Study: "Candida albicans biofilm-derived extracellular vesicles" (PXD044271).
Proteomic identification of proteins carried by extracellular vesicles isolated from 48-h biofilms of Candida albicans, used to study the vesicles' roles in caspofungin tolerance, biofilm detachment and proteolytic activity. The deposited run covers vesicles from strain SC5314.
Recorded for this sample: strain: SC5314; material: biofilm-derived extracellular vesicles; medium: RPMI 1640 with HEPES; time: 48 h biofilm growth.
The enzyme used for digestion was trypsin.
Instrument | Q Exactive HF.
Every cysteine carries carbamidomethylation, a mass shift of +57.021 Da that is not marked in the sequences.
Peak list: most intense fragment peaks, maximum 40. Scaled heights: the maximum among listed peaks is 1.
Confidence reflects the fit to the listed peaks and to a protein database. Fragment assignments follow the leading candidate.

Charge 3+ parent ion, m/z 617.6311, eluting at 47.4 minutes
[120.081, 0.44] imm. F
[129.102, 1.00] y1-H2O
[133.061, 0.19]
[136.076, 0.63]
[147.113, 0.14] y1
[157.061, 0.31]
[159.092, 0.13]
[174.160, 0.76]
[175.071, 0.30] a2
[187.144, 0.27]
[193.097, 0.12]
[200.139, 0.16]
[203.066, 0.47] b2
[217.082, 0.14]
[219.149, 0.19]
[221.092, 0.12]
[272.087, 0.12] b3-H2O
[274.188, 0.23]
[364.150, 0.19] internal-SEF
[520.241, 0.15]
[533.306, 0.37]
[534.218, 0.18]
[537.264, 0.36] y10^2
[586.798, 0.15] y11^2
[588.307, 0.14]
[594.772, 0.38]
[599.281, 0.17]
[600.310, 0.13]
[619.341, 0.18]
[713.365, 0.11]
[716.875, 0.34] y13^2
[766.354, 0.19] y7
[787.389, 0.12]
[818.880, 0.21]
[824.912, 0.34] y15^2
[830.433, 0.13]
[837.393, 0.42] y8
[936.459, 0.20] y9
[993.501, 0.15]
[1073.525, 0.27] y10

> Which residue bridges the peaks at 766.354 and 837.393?
Observed 71.039, residue mass 71.037, matched to alanine (A).

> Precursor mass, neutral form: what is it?
1849.871 Da, from (m/z − 1.00728) × 3.

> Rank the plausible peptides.
SDSEFIVHVASSETTNK
Confidence in the match: 99%
Other contenders: nothing close